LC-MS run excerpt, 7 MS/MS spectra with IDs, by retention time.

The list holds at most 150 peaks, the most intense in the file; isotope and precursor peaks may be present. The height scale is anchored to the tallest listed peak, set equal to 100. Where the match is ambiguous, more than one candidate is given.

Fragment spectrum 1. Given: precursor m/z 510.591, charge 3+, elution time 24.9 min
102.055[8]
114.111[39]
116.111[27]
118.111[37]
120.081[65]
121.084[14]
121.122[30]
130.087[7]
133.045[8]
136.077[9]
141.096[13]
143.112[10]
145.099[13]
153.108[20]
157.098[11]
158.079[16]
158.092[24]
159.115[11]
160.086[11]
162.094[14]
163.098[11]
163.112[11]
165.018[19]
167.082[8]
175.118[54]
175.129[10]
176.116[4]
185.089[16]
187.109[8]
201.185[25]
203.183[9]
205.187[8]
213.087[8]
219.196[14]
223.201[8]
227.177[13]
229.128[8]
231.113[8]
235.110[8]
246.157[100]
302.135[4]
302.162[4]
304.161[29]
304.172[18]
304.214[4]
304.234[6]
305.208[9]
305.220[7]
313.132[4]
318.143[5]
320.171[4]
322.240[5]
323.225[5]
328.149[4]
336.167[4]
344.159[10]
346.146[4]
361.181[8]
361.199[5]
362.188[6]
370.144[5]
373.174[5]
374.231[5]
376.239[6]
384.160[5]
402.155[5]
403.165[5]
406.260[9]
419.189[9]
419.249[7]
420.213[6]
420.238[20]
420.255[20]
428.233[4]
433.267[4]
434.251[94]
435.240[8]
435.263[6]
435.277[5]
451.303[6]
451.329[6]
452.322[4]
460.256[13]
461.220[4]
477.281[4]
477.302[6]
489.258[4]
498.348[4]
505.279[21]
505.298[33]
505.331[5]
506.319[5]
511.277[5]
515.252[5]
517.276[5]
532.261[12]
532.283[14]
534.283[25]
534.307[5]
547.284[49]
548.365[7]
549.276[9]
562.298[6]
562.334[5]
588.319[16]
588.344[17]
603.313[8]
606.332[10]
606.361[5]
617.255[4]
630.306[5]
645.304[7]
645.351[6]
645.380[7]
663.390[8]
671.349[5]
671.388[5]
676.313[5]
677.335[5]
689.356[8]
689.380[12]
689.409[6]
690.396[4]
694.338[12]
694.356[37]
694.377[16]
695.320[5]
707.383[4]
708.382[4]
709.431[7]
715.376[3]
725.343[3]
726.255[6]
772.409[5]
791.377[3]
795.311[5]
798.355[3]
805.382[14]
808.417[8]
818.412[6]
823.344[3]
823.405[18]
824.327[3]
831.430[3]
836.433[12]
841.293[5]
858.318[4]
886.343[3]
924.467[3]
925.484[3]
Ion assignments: y2 246.157 | b1 434.251 | y1 175.118 | y5 547.284 | tag reporter 114.111 | tag reporter 118.111 | y6 694.356 | b2 505.298 | tag reporter 121.122 | tag reporter 116.111 | y1-NH3 158.092 | y7 823.405 | b3-H2O 588.319 | y7-H2O 805.382 | y4 460.256 | b4-H2O 689.380 | b5 836.433 | int. SV-CO 159.115 | b3 606.332 | y3-NH3 344.159 | a1 406.260 | int. FS 235.110 | int. SV 187.109 | imm. E 102.055 | y2-NH3 229.128 | y3 361.181 | b5-H2O 818.412 | a2 477.302 | y6-NH3 677.335 | int. SVDA 373.174 | b4 707.383 | int. SVD 302.135
Interpretation: (+304.21)-EATTEFSVDAR - secure
Modified residues: an iTRAQ 8-plex tag on the N-terminus; Source protein: Calponin-homology (CH) domain-containing protein (FLNA, A0ABI7VSR4); Residues: 1273-1283; Observed mass: 1528.751 Da

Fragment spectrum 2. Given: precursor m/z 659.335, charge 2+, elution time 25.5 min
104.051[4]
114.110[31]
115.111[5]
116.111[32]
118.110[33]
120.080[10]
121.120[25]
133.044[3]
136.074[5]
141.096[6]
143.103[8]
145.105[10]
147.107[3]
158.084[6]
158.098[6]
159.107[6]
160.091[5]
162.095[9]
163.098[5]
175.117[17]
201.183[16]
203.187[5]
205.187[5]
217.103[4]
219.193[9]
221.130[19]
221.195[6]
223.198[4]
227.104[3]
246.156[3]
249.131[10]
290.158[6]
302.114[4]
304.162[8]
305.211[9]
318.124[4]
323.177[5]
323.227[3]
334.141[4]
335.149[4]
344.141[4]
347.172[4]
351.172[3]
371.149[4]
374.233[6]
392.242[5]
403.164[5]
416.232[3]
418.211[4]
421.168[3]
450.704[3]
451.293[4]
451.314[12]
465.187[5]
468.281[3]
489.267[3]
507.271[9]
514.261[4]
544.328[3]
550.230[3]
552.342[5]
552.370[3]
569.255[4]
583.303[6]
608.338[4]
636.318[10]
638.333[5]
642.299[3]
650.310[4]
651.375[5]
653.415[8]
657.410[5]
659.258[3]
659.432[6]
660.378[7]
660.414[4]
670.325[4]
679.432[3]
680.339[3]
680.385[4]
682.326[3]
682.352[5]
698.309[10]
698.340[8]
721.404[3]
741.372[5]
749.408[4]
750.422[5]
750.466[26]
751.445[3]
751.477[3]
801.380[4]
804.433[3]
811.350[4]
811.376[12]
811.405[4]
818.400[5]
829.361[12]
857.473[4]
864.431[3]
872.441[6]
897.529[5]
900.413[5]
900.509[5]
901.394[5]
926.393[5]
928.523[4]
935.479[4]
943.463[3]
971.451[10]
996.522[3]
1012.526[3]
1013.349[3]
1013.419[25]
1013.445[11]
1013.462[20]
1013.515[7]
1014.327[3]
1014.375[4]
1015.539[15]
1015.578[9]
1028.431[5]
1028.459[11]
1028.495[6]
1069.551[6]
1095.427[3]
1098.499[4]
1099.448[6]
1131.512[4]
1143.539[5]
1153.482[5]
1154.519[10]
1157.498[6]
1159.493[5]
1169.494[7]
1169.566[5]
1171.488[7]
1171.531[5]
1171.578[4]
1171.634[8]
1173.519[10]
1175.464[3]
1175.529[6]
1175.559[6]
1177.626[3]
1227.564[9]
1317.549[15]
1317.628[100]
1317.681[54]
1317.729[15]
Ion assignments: tag reporter 118.110 | tag reporter 116.111 | tag reporter 114.110 | tag reporter 121.120 | y1 175.117 | y6 811.376 | b3 636.318 | b2 507.271 | intact tag 305.211 | b7 1143.539 | tag reporter 115.111 | y7 926.393 | b1 392.242 | y3-NH3 465.187 | b4 749.408 | y4 569.255 | y2-NH3 318.124 | precursor-H2O++ 650.310 | y2 335.149 | imm. C(cam) 133.044 | a4 721.404 | b2-H2O 489.267 | y5 682.326
Interpretation: (+304.21)-SDELSFC(+57.02)R - probable
Modified residues: an iTRAQ 8-plex tag on the N-terminus and carbamidomethylation on C7; Source protein: Phosphoinositide phospholipase C (PLCG2, A0ABI7WHM1); Residues: 862-869; Observed mass: 1316.655 Da

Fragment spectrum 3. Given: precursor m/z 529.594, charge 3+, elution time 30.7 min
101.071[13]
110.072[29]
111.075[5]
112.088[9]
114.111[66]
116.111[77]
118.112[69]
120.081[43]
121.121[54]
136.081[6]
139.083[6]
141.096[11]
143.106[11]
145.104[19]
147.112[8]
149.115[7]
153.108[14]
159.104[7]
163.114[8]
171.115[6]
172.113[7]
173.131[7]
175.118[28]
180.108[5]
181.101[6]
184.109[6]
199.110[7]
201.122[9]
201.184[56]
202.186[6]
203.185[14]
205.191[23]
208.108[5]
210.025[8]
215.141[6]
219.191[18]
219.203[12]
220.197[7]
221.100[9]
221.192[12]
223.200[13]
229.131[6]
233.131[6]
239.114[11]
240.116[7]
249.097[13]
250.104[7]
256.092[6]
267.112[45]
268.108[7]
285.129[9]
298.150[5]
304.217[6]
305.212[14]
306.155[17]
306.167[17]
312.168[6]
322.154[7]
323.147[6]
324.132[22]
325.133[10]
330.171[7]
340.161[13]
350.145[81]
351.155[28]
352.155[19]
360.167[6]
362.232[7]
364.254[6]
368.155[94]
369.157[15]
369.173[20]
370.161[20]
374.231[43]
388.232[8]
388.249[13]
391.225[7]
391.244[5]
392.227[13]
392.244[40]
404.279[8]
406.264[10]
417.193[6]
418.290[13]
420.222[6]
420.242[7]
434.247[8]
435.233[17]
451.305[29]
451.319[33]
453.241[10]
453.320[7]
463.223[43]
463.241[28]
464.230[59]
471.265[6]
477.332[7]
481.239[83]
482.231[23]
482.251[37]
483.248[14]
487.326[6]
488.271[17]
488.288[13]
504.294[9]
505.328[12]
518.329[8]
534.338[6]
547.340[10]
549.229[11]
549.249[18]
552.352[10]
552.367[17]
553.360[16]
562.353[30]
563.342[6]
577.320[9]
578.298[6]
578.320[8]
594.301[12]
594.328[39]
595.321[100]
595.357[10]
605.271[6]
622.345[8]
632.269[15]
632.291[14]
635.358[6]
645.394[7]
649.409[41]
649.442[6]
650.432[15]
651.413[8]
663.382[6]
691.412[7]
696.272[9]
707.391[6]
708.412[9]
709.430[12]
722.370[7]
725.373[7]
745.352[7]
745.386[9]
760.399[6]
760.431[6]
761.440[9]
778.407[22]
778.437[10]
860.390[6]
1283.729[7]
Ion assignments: tag reporter 116.111 | tag reporter 118.112 | tag reporter 114.111 | tag reporter 121.121 | b1 392.244 | b3 562.353 | y1 175.118 | y4 549.249 | y2 306.155 | intact tag 305.212 | b2 505.328 | b5 778.437 | y5 696.272 | imm. R-NH3 112.088 | a2 477.332 | b4-H2O 645.394 | b5-H2O 760.399 | y7-CH4SO 860.390 | y3-H2O 417.193 | b2-H2O 487.326 | a1 364.254
Interpretation: (+304.21)-SLGTDLM(+15.99)NEMR - probable
Modified residues: an iTRAQ 8-plex tag on the N-terminus and oxidation on M7; Source protein: Integrin beta (ITGB1, A0ABI7ZPC2); Residues: 164-174; Observed mass: 1585.760 Da

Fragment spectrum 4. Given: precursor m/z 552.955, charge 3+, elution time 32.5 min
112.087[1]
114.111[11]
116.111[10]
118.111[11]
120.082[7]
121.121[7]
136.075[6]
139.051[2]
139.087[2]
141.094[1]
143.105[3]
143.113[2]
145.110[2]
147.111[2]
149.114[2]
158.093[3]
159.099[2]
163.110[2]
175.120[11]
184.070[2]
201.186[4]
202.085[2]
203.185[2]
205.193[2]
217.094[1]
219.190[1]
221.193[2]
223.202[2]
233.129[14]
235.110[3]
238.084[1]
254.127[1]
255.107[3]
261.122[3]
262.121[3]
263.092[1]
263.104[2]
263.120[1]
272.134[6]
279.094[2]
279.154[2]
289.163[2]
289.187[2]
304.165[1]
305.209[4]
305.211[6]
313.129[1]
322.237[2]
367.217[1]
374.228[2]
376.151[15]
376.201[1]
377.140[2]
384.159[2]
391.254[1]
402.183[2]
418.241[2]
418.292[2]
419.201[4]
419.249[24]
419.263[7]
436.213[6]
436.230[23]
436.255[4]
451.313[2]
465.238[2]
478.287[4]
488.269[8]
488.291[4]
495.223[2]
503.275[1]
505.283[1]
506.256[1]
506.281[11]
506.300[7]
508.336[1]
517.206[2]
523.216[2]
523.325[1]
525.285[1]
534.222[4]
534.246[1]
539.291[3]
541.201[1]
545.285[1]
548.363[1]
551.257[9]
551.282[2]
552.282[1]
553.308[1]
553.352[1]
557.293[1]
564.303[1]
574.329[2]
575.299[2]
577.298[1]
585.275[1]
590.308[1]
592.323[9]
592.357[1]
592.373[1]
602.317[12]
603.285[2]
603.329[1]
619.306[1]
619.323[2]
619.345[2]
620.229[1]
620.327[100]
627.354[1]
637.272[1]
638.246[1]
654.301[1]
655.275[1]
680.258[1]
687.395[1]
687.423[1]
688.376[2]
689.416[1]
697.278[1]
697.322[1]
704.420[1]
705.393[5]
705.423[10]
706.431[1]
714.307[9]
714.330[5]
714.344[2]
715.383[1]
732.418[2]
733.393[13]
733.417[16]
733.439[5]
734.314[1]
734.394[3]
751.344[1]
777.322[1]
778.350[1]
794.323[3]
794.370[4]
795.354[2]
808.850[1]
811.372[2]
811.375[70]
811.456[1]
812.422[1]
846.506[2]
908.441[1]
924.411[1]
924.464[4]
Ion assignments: b3 620.327 | b1 419.249 | y3 436.230 | b4 733.417 | int. PYD 376.151 | int. PY-CO 233.129 | b3-H2O 602.317 | tag reporter 114.111 | b2 506.281 | y1 175.120 | tag reporter 118.111 | a4 705.423 | tag reporter 116.111 | y4 551.257 | b2-H2O 488.269 | tag reporter 121.121 | y2-NH3 272.134 | intact tag 305.211 | imm. Y 136.075 | y5 714.330 | y3-NH3 419.201 | a2 478.287 | y7 924.464 | y4-NH3 534.222 | int. DF-CO 235.110 | int. PY 261.122 | y1-NH3 158.093 | int. FN 262.121 | int. PYDF 523.216 | y2 289.163 | b5 846.506 | int. DF 263.104 | y6 811.372 | imm. R-NH3 112.087 | a1 391.254 | a4 13C 706.431
Interpretation: (+304.21)-NSNIIPYDFNR - secure
Modified residues: an iTRAQ 8-plex tag on the N-terminus; Source protein: protein-tyrosine-phosphatase (PTPRC, A0ABI7W5B3); Residues: 967-977; Observed mass: 1655.843 Da

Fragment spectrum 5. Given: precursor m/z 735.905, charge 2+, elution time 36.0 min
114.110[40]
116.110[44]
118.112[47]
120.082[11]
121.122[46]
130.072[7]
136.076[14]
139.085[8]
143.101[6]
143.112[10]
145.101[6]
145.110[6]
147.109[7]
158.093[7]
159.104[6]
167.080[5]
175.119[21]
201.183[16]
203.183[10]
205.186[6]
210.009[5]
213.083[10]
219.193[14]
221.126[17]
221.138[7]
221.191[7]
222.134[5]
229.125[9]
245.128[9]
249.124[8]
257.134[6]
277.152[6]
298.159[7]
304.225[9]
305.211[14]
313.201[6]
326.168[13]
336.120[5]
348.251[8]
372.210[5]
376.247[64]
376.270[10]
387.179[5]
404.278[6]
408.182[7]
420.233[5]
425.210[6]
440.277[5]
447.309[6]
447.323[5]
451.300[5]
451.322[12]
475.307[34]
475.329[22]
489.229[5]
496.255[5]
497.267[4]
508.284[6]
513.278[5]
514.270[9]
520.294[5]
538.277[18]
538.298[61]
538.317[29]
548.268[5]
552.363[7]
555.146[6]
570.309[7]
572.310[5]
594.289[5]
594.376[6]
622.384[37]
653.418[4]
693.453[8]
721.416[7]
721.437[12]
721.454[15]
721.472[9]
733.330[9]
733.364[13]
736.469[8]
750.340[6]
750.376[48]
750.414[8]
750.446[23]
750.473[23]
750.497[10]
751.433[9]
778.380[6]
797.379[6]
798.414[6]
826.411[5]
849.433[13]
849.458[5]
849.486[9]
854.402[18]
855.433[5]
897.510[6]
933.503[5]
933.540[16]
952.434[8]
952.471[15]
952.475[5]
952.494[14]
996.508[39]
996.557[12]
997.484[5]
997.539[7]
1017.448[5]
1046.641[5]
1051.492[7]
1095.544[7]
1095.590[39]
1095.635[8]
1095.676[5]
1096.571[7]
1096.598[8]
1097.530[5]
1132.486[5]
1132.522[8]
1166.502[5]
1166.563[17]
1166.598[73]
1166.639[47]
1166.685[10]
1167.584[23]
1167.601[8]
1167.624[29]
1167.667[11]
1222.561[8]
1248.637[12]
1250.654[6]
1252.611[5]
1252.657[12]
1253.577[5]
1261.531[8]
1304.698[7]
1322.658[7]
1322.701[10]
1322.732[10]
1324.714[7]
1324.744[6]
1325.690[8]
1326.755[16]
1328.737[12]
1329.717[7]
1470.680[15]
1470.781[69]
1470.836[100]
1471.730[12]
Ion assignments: b1 376.247 | y4 538.298 | y6 750.376 | tag reporter 118.112 | tag reporter 121.122 | tag reporter 116.110 | tag reporter 114.110 | y9 1095.590 | y8 996.508 | b3 622.384 | y1 175.119 | b6 933.540 | b4 721.454 | imm. Y 136.076 | intact tag 305.211 | y6-NH3 733.364 | y7 849.433 | int. PDI 326.168 | y2-NH3 245.128 | a1 348.251 | y3-NH3 408.182 | y1-NH3 158.093 | y3 425.210 | y4-H2O 520.294 | a2 447.323 | int. PDIY 489.229
Interpretation: (+304.21)-AVFVPDIYSR - secure
Modified residues: an iTRAQ 8-plex tag on the N-terminus; Source protein: E3 UFM1-protein ligase 1 (UFL1, A0ABI7WWA1); Residues: 242-251; Observed mass: 1469.795 Da

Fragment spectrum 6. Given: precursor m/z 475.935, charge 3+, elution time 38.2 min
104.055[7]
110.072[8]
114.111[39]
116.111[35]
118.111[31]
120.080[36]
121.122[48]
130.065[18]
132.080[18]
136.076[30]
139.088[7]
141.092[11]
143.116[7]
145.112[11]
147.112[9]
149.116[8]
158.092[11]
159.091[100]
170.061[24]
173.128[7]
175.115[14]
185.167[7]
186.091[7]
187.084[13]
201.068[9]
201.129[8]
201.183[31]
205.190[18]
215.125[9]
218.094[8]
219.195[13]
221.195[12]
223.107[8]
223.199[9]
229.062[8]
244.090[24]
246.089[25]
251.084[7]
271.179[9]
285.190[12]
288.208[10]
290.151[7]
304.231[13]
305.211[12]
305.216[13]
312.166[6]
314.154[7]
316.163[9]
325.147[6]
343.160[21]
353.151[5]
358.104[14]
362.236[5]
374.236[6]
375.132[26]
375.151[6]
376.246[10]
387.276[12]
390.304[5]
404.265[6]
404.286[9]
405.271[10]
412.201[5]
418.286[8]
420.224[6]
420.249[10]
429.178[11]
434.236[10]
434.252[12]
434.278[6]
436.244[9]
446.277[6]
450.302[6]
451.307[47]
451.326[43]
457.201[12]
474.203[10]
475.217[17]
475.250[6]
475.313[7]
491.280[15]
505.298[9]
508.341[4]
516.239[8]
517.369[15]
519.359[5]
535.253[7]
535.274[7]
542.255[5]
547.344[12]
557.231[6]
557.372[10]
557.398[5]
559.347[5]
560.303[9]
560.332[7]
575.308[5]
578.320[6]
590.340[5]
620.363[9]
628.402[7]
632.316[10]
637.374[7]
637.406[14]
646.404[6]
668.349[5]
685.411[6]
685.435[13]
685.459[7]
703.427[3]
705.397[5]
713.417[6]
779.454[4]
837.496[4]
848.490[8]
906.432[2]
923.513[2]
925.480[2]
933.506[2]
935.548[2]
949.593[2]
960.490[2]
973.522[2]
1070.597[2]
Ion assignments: imm. W 159.091 | tag reporter 121.122 | tag reporter 114.111 | tag reporter 116.111 | tag reporter 118.111 | imm. Y 136.076 | b1 491.280 | y1 175.115 | y7 685.435 | intact tag 305.211 | y3 387.276 | y1-NH3 158.092 | y2 288.208 | y5 557.372 | b2-H2O 560.303 | y2-NH3 271.179 | y8 848.490 | y6 628.402 | b2 578.320
Interpretation: (+304.21)-WSYGAGIVLR - secure
Modified residues: an iTRAQ 8-plex tag on the N-terminus; Source protein: POTRA domain-containing protein (SAMM50, A0ABI7YEQ9); Residues: 424-433; Observed mass: 1424.783 Da

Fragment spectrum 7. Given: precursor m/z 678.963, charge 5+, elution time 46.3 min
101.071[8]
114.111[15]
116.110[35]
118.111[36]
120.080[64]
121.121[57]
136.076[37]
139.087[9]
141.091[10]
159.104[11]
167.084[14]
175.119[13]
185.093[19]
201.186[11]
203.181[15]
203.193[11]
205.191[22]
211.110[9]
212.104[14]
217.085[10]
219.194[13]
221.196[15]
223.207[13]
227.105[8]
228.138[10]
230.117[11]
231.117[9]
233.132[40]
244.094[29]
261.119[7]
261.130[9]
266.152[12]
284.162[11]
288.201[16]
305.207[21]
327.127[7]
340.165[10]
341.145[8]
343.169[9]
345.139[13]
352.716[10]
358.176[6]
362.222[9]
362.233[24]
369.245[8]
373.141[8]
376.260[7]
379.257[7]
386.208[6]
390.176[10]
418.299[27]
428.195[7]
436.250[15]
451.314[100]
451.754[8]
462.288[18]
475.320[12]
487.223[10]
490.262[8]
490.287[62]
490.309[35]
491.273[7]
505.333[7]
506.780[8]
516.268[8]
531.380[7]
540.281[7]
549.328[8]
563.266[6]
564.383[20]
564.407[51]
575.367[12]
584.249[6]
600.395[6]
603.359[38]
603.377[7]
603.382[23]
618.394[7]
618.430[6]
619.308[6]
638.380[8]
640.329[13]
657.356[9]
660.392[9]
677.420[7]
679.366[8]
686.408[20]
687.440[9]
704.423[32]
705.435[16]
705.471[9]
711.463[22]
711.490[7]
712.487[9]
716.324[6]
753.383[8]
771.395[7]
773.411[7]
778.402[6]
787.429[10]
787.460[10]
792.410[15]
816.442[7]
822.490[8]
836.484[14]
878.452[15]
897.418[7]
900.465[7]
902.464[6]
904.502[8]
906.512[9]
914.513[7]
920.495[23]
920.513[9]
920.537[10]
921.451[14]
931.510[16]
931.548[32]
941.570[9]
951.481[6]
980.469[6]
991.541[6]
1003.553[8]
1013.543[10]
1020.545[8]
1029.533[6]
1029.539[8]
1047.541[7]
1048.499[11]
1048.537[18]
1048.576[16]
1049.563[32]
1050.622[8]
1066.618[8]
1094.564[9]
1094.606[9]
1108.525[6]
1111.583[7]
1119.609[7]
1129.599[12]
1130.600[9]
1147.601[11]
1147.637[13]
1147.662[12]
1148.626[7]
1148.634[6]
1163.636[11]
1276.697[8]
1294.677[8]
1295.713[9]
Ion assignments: y1 451.314 | b2 490.287 | tag reporter 121.121 | y2 564.407 | imm. Y 136.076 | tag reporter 118.111 | tag reporter 116.110 | b4 704.423 | b1 362.233 | b6 920.495 | b3 603.382 | y3 711.463 | b4-H2O 686.408 | y5-NH3++ 462.288 | b7 1048.576 | tag reporter 114.111 | b8 1147.637 | int. TDQ 345.139 | int. PSVLNE 640.329 | b8-H2O 1129.599 | y17-NH3++ 1163.636 | b5-H2O 787.460 | int. PYPSVL 657.356 | b8-H2O 13C 1130.600 | y6-H2O 1050.622 | y4-NH3 822.490 | imm. Q 101.071 | int. TQFL 490.262 | b9 1294.677 | b9-H2O 1276.697 | int. TDQ-H2O 327.127 | b8 13C 1148.634 | int. PYP 358.176 | y14-H2O++ 991.541
Interpretation: (+304.21)-GQLTTDQVFPYPSVLNEEQTQFLK(+304.21) - probable
Modified residues: an iTRAQ 8-plex tag on the N-terminus and an iTRAQ 8-plex tag on K24; Source protein: Very long-chain specific acyl-CoA dehydrogenase, mitochondrial (ACADVL, A0ABI7XNW4); Residues: 80-103; Observed mass: 3389.779 Da

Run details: The sample was prepared from Felis catus. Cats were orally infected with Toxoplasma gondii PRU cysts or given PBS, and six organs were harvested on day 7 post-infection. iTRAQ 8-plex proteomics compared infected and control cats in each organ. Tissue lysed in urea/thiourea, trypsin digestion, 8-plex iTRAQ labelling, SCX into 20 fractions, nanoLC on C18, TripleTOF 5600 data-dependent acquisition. Sample details: time: 7 days post-infection. Proteolysis: trypsin. Instrument | TripleTOF 5600.